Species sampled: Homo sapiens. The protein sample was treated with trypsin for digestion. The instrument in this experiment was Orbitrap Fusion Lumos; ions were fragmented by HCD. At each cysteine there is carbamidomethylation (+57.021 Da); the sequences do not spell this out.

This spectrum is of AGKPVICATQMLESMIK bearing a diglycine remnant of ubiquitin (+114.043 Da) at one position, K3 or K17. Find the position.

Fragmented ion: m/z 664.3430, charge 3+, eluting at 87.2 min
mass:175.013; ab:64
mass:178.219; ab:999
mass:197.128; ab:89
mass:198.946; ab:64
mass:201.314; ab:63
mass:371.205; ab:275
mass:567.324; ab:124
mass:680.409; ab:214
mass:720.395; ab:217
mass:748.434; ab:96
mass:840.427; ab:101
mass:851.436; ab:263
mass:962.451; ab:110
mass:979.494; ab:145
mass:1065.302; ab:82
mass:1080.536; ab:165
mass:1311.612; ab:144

The site that agrees with b3 at 371.205, y6 at 720.395 and y7 at 851.436 is K3 and not K17. The position is K3, as in AGK[GG]PVICATQMLESMIK.

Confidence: 0.99
Peak assignments:
y6 720.395
y7 851.436
y8 979.494
y9 1080.536
y11 1311.612
b3 371.205
b5 567.324
b6 680.409
internal PV 197.128